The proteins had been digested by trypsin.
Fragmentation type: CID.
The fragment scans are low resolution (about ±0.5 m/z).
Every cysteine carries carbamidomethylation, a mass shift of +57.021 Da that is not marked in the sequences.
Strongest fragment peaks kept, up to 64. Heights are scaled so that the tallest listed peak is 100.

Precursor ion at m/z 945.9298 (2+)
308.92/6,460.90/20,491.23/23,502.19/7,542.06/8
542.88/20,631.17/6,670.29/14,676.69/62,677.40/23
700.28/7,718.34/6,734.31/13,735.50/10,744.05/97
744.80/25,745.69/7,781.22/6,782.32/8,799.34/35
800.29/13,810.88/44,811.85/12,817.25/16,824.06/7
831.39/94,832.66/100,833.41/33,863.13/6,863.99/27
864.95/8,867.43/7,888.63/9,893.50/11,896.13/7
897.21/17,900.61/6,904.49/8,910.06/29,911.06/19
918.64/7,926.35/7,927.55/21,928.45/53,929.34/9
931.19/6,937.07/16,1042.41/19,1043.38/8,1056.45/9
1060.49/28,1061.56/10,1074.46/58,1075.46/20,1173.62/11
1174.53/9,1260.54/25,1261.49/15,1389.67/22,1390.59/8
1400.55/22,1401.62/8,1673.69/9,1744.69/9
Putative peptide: SDEAVESVENPGWCIAK
Assignment confidence: 0.99
Other candidates: none found
Chemical formula: C80H123N21O30S | Theoretical neutral mass: 1889.8465 Da | Precursor mass error: -0.8 ppm | Intensity explained: 47% | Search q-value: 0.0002 | Order not shown by the fragments: S1-V5, E9-N10, C14-I15
Ion assignments: y4 491.23; b5 502.19; b6 631.17; y5 677.40; b7-18 700.28; b7 718.34; y6 734.31; b8-18 799.34; b8-18 iso1 800.29; b8 817.25; y7 831.39; y16-18^2 893.50; y8-17 or b9-18 928.45; precursor-18^2 937.07; b10-18 1042.41; y9-18 1056.45; b10 1060.49; b10 iso1 1061.56; y9 1074.46; y9 iso1 1075.46; y10 1173.62; y10 iso1 1174.53; y11 1260.54; y11 iso1 1261.49; y12 1389.67; y12 iso1 1390.59; b13 1400.55; b13 iso1 1401.62; b15 1673.69; b16 1744.69